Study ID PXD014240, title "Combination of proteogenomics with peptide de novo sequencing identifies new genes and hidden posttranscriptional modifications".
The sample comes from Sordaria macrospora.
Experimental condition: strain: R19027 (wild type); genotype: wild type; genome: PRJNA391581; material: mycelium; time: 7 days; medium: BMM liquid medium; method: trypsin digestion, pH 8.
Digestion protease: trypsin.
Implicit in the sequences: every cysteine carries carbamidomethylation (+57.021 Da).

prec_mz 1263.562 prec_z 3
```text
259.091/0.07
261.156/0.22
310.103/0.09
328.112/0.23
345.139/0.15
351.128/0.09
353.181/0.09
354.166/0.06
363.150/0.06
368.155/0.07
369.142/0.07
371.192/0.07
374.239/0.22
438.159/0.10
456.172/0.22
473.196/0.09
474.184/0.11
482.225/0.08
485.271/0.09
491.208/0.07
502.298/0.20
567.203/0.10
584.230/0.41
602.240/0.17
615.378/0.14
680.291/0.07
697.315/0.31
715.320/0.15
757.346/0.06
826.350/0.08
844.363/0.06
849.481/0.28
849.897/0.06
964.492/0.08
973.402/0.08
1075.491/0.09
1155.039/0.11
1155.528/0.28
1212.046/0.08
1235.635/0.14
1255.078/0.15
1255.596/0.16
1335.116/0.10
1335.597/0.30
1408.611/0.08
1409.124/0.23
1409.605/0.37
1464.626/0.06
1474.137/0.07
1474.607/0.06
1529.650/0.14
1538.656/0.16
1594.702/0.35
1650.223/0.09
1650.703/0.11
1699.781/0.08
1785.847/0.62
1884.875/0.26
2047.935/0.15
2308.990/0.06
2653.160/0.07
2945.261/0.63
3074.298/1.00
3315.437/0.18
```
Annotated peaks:
- 261.16: y(2)+
- 374.24: y(3)+
- 502.30: y(4)+
- 615.38: y(5)+
- 849.48: y(7)+
- 964.49: y(8)+
- 1235.64: y(10)+
- 849.90: y(14)++
- 1785.85: y(15)+
- 1884.88: y(16)+
- 2047.94: y(17)+
- 2308.99: y(19)+
- 1155.04: y(19)++
- 1255.08: y(21)++
- 1335.12: y(22)++
- 1408.61: y(23)++
- 2945.26: y(24)+
- 3074.30: y(25)+
- 3315.44: y(27)+
- 474.18: b(4)+
- 602.24: b(5)+
- 715.32: b(6)+
- 844.36: b(7)+
- 973.40: b(8)+
- 485.27: y(4)-NH3+
- 1464.63: y(24)-NH3++
- 328.11: b(3)-H2O+
- 456.17: b(4)-H2O+
- 584.23: b(5)-H2O+
- 697.32: b(6)-H2O+
- 826.35: b(7)-H2O+
- 259.09: internal EE
- 345.14: internal SEQ
- 353.18: internal QLE-H2O
- 371.19: internal QLE
- 473.20: internal SEQQ
- 1409.12: y(23)++ M+1
First choice: ESEQQLEEFCSICTYVSGQYDRDDSFLQLNK, near certain, 99%
Mods: only the fixed ones
Calculated monoisotopic mass: 3787.6618 Da
Protein match: Glucose-6-phosphate 1-dehydrogenase (SMACR_04606, A0A8S8ZYY3)
Taxon: Sordaria macrospora
Neutral mass: 3787.664 Da
Order not shown by the fragments: E1-Q4, S11-I12, C13-T14, G18-D21, R22-D23, S25-F26, N30-K31